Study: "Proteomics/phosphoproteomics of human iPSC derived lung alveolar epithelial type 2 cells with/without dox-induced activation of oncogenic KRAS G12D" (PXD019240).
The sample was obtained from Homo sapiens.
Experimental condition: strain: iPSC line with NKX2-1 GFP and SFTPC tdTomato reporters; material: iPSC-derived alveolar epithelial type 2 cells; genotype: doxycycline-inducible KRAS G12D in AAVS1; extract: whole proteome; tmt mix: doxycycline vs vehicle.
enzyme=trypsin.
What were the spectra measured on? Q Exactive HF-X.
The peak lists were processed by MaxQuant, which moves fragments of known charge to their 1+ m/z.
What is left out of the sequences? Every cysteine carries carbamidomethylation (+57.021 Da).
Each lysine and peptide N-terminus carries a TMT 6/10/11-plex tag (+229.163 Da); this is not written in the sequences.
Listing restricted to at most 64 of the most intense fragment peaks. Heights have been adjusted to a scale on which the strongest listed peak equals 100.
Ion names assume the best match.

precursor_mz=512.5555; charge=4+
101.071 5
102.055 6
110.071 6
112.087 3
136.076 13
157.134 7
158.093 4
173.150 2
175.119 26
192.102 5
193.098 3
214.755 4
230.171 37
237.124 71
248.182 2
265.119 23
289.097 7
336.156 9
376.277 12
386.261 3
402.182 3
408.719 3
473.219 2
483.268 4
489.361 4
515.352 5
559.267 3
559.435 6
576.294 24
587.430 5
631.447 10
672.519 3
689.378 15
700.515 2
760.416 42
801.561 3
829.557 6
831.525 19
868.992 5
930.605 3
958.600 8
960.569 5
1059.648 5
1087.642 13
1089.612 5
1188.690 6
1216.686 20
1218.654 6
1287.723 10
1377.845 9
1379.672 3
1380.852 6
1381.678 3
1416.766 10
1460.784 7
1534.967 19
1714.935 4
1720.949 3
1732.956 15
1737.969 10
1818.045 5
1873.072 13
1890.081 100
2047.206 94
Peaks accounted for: y1 +R (175.119) | y3 +VK (631.447) | y5 +AE (831.525) | y6 +E (960.569) | y7 +E (1089.612) | y8 +E (1218.654) | y10 +LE (1460.784) | b1 +K (587.430) | b2 +L (700.515) | b3 +E (829.557) | b4 +E (958.600) | b5 +E (1087.642) | b6 +E (1216.686) | b7 +A (1287.723) | b8 +E (1416.766) | y1-17 (158.093) | y2-17 (515.352) | a1 (559.435) | a2 (672.519) | a3 (801.561) | a4 (930.605) | a5 (1059.648) | a6 (1188.690) | p (2047.206) | E immonium (102.055) | R-17 immonium (112.087) | whole tag (230.171)
Call: KLEEEEAEVKR - 99%
Elemental formula: C81[13C]12H158N19[15N]3O28 | Precursor mass error: -0.0 ppm | Matched intensity: 41% | Bond coverage: 9 of 10 | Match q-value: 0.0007 | Source protein: Bromodomain-containing protein 8 (BRD8, Q9H0E9) | Taxon: Homo sapiens | Measured neutral mass: 2046.193 Da | Order not shown by the fragments: V9-K10